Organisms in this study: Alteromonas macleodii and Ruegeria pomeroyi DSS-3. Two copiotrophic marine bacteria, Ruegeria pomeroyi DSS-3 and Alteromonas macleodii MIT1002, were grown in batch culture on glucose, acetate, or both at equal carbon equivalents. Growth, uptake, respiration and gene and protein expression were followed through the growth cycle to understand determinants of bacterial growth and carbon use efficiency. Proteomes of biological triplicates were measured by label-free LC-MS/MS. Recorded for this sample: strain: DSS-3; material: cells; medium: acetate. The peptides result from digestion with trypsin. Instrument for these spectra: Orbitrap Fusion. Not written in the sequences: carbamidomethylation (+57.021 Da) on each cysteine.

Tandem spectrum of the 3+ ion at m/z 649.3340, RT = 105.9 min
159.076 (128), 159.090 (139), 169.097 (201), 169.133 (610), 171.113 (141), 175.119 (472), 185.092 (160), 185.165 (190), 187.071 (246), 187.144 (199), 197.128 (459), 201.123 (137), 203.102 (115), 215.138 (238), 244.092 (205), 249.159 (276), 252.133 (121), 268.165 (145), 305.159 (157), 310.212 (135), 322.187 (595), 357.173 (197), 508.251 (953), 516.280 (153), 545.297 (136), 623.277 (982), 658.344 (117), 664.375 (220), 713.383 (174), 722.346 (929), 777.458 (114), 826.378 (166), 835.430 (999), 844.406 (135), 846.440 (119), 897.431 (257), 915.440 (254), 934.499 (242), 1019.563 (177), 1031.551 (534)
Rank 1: TTVNELGEAPVLVDGEFR 99%
Modified residues: none; Matched intensity: 81%; Protein: Glutathione S-transferase family protein (SPO2917, Q5LPD1); Position in protein: 47-64; Residues whose order the peaks leave open: V3-L6, G7-E8, G15-E16
Annotation: 175.119 -> y1 | 322.187 -> y2 | 508.251 -> y4 | 623.277 -> y5 | 722.346 -> y6 | 835.430 -> y7 | 934.499 -> y8 | 1031.551 -> y9 | 516.280 -> y9(2+) | 203.102 -> b2 | 658.344 -> b6 | 844.406 -> b8 | 915.440 -> b9 | 305.159 -> y2-NH3 | 185.092 -> b2-H2O | 897.431 -> b9-H2O | 159.076 -> int GE-CO | 169.097 -> int AP | 169.133 -> int PV-CO | 171.113 -> int LG | 187.071 -> int GE | 197.128 -> int PV | 201.123 -> int TV | 244.092 -> int NE | 268.165 -> int APV | 310.212 -> int PVL | 357.173 -> int NEL